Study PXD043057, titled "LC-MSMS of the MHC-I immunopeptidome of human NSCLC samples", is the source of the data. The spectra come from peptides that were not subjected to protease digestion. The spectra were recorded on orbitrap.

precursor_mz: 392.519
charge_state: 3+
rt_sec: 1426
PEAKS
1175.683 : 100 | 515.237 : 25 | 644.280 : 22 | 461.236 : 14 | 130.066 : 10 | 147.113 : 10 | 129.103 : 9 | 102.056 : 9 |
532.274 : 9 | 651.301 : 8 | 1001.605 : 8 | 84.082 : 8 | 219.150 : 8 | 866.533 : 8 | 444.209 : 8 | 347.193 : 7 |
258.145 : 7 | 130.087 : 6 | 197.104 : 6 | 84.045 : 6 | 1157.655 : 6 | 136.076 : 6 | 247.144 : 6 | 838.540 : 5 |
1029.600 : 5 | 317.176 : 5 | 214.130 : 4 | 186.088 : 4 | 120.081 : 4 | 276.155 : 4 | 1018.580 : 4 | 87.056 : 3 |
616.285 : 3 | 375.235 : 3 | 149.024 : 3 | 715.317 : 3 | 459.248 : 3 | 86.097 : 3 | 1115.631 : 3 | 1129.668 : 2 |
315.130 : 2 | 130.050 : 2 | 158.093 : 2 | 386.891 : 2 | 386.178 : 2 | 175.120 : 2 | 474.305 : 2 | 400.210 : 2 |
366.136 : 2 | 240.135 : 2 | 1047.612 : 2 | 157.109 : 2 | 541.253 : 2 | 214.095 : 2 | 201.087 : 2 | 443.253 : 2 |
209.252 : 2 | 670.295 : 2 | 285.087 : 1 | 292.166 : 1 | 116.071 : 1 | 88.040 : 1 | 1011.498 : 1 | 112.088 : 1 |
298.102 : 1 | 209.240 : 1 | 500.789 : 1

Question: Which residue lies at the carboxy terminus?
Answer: Lysine, written K.

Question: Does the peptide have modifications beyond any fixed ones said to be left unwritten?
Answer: Modifications to report: none.

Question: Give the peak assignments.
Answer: 147.11 (y(1)+ +K), 276.16 (y(2)+ +E), 347.19 (y(3)+ +A), 461.24 (y(4)+ +N), 532.27 (y(5)+ +A), 214.13 (b(2)+ +GR), 400.21 (b(3)+ +W), 515.24 (b(4)+ +D), 644.28 (b(5)+ +E), 715.32 (b(6)+ +A), 129.10 (y(1)-H2O+), 130.09 (y(1)-NH3+), 258.15 (y(2)-H2O+), 444.21 (y(4)-NH3+), 197.10 (b(2)-NH3+), 616.29 (a(5)+), 315.13 (internal EAN), 84.05 (immonium E-H2O), 84.08 (immonium K-NH3), 87.06 (immonium N), 88.04 (immonium D), 102.06 (immonium E), 112.09 (immonium R-NH3)

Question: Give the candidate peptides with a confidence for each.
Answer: GRWDEANAEK (very strong)

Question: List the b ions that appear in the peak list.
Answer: b2, b3, b4, b5 and b6.

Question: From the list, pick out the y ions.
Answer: y1, y2, y3, y4 and y5.

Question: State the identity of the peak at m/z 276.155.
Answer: The peak at m/z 276.155 is assigned to y(2)+, which represents the last 2 residues (EK), charge 1+.